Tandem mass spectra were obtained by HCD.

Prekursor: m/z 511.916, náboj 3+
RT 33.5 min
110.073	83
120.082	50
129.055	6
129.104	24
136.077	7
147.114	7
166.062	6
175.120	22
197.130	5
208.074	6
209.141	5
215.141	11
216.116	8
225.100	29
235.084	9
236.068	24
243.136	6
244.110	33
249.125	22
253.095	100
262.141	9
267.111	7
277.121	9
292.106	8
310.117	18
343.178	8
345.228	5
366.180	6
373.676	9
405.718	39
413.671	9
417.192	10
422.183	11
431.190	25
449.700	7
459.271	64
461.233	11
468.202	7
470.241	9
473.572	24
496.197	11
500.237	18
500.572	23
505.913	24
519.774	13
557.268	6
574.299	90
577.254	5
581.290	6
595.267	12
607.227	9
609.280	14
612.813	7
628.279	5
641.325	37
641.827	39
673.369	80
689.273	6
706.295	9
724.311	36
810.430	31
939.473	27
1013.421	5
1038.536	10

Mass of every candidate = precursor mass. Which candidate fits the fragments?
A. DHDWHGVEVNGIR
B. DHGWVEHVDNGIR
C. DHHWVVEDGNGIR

Select B (DHGWVEHVDNGIR). The b and y ions that match come to 6 for A, 19 for B and 6 for C.

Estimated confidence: high
Fragment matches: 253.095 -> b2; 574.299 -> y5; 110.073 -> immonium H; 673.369 -> y6; 459.271 -> y4; 405.718 -> y7^2+; 641.827 -> y11^2+ 13C; 641.325 -> y11^2+; 724.311 -> b6; 244.110 -> GW internal; 810.430 -> y7; 225.100 -> a2; 939.473 -> y8; 431.190 -> b7^2+; 505.913 -> prec-18^3+; 473.572 -> y12^3+; 175.120 -> y1; 310.117 -> b3; 519.774 -> y9^2+; 595.267 -> b5; 461.233 -> y8-18^2+; 496.197 -> b4; 422.183 -> b7-18^2+; 1038.536 -> y9; 235.084 -> b2-18; 470.241 -> y8^2+; 706.295 -> b6-18; 216.116 -> GW-28 internal; 343.178 -> GWV internal; 292.106 -> b3-18; 612.813 -> y10^2+; 267.111 -> EH internal; 468.202 -> a4; 557.268 -> y5-17; 366.180 -> VEH internal; 577.254 -> b5-18; 345.228 -> y3